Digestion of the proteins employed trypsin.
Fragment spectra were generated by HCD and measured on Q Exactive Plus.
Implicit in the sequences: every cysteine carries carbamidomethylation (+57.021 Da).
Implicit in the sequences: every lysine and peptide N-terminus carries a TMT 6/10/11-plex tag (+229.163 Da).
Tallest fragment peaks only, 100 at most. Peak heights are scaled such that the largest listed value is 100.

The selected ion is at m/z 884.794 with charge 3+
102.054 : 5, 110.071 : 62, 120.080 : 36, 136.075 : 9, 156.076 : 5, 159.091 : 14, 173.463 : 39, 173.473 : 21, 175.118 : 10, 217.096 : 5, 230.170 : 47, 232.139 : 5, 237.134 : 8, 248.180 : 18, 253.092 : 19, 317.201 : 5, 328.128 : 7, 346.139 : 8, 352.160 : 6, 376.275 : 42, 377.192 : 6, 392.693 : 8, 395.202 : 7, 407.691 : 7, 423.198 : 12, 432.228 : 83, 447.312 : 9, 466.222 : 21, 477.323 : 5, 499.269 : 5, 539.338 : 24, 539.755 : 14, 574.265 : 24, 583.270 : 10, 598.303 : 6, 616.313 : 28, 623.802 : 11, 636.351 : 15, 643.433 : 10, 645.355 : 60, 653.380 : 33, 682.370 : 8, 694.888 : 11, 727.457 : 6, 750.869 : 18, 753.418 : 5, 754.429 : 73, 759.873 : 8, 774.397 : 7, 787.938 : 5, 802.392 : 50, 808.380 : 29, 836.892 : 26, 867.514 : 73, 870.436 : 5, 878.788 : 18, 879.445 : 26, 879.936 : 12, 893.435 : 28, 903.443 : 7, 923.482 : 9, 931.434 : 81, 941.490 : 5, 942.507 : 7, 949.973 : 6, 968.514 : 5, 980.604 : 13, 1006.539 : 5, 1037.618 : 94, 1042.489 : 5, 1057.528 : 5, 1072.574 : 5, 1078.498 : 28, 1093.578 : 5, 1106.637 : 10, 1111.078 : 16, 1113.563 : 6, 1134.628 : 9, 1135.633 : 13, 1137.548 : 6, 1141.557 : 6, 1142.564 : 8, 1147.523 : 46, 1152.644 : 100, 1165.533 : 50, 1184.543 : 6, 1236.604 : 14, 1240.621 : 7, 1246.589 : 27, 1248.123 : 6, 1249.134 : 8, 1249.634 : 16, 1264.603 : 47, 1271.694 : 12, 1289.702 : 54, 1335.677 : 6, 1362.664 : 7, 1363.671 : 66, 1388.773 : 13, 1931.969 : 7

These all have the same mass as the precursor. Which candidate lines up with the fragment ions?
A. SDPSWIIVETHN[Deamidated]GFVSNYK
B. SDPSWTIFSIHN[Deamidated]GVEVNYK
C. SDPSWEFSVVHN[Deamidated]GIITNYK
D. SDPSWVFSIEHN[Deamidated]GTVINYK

C, which is SDPSWEFSVVHN[Deamidated]GIITNYK.

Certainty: high
Matched peaks: 102.054 [immonium E], 110.071 [immonium H], 120.080 [immonium F], 136.075 [immonium Y], 159.091 [immonium W], 230.170 [tag ion], 237.134 [int. VH], 253.092 [int. HN[Deamidated]], 317.201 [b1], 352.160 [int. VHN[Deamidated]], 376.275 [y1], 423.198 [int. HN[Deamidated]GI], 432.228 [b2], 539.338 [y2], 598.303 [b4-H2O], 616.313 [b4], 636.351 [y3-NH3], 645.355 [y9^2], 653.380 [y3], 694.888 [y10^2], 750.869 [b11^2], 754.429 [y4], 774.397 [a5], 787.938 [y12^2], 802.392 [b5], 808.380 [b12^2], 836.892 [b13^2], 867.514 [y5], 878.788 [p-H2O^3], 893.435 [b14^2], 903.443 [a6], 931.434 [b6], 949.973 [b15^2], 980.604 [y6], 1037.618 [y7], 1057.528 [b17^2], 1078.498 [b7], 1111.078 [y17^2], 1134.628 [y8-H2O], 1147.523 [b8-H2O], 1152.644 [y8], 1165.533 [b8], 1236.604 [a9], 1246.589 [b9-H2O], 1264.603 [b9], 1271.694 [y9-H2O], 1289.702 [y9], 1335.677 [a10], 1363.671 [b10], 1388.773 [y10]